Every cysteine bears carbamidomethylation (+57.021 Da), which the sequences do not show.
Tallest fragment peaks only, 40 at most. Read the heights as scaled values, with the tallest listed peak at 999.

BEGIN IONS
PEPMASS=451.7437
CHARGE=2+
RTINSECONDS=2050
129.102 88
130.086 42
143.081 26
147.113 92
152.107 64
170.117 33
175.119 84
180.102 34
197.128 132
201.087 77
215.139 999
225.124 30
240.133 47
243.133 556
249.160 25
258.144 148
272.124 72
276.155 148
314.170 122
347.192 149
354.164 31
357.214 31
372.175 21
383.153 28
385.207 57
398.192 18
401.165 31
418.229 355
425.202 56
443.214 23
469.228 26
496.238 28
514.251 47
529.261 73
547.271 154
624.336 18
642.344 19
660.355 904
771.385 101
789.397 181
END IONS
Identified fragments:
  147.113 y1 +K
  276.155 y2 +Q(+0.98)
  347.192 y3 +A
  418.229 y4 +A
  547.271 y5 +E
  660.355 y6 +L
  789.397 y7 +E
  243.133 b2 +LE
  129.102 y1-H2O
  130.086 y1-NH3
  258.144 y2-H2O
  529.261 y5-H2O
  642.344 y6-H2O
  771.385 y7-H2O
  225.124 b2-H2O
  215.139 a2
  143.081 AA internal
  201.087 EA internal
  272.124 EAA internal
  314.170 LEA internal
  354.164 ELE-H2O internal
  372.175 ELE internal
  385.207 LEAA internal
  401.165 EAAQ(+0.98) internal
  443.214 ELEA internal
First choice: LELEAAQ(+0.98)K (prob. 99%)
Molecular formula: C39H67N9O15
Calculated monoisotopic mass: 901.4757 Da
From protein: Importin subunit beta-1 (KPNB1, Q14974)
Residues the ladder does not order: none

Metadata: Sample: Homo sapiens. Enzyme: trypsin. Precursors were fragmented using HCD.